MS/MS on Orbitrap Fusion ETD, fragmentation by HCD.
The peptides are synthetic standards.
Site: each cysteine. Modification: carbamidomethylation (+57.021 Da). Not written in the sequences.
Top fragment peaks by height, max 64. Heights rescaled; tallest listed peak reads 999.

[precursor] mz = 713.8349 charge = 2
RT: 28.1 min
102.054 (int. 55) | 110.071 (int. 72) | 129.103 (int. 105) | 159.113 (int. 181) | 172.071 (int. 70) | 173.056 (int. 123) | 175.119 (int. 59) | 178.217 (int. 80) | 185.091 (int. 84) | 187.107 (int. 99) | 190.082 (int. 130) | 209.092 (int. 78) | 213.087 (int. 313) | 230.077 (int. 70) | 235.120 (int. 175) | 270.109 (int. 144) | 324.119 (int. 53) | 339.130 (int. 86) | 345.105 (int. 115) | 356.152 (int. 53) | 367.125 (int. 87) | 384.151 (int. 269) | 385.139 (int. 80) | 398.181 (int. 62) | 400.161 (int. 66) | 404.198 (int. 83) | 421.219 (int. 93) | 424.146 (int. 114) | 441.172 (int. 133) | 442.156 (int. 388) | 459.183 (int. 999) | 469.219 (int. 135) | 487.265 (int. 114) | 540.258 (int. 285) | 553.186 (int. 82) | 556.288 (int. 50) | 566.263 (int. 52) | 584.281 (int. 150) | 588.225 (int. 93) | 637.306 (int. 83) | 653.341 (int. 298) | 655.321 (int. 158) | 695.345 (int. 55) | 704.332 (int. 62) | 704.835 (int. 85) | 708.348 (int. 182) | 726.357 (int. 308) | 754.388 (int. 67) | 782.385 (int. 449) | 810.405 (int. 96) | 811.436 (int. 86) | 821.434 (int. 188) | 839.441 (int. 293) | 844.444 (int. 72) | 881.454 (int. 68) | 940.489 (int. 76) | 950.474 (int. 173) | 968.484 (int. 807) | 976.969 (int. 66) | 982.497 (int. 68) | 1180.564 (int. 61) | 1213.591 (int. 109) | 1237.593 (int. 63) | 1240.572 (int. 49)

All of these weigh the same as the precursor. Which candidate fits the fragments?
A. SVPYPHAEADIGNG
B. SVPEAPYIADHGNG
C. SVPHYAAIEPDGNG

Candidate C, SVPHYAAIEPDGNG. Matches (b and y ions) = 5 for A, 6 for B and 13 for C.

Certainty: confident, 99%
Ion assignments: 190.082: y2 +NG | 459.183: y5 +PDG | 588.225: y6 +E | 1240.572: y12 | 187.107: b2 +SV | 421.219: b4 +PH | 584.281: b5 +Y | 655.321: b6 +A | 726.357: b7 +A | 839.441: b8 +I | 968.484: b9 +E | 1180.564: b11 +PD | 1237.593: b12 +G | 172.071: y2-H2O | 173.056: y2-NH3 | 230.077: y3-NH3 | 345.105: y4-NH3 | 441.172: y5-H2O | 442.156: y5-NH3 | 637.306: b6-H2O | 708.348: b7-H2O | 821.434: b8-H2O | 950.474: b9-H2O | 159.113: a2 | 556.288: a5 | 811.436: a8 | 940.489: a9 | 704.835: parent-H2O++ | 185.091: int. PD-CO | 213.087: int. PD | 235.120: int. PH | 270.109: int. PDG | 384.151: int. PDGN | 398.181: int. PHY | 469.219: int. PHYA | 540.258: int. PHYAA | 653.341: int. PHYAAI | 102.054: Imm-E | 110.071: Imm-H